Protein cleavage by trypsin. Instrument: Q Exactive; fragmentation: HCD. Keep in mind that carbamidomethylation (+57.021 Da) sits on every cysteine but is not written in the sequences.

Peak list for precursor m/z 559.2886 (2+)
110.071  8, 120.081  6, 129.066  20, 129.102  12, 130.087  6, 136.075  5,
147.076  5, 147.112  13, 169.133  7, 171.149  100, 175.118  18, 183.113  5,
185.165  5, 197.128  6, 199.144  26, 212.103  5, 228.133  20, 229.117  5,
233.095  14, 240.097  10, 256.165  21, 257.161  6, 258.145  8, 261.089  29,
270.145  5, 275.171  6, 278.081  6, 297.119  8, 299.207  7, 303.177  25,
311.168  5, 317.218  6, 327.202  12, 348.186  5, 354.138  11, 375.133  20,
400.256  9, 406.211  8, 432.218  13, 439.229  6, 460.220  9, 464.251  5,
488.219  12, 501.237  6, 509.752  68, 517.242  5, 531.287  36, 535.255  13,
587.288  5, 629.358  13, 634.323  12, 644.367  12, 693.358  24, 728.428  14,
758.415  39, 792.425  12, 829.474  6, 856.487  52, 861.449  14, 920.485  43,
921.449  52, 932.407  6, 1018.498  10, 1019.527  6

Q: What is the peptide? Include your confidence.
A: VPM(+31.99)NIVEQR
Certainty: probable, 90%

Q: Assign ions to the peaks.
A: 175.118 y1; 303.177 y2; 432.218 y3; 531.287 y4; 644.367 y5; 758.415 y6; 921.449 y7; 1018.498 y8; 509.752 y8^2; 197.128 b2; 587.288 b5; 501.237 y8-NH3^2; 169.133 a2; 327.202 int(NIV); 375.133 int(PM(+31.99)N); 488.219 int(PM(+31.99)NI)

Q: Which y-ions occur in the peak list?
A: y1, y2, y3, y4, y5, y6, y7 and y8.

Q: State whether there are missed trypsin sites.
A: None.

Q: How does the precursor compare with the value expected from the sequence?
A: Calculated m/z: 559.2871; error: +2.6 ppm.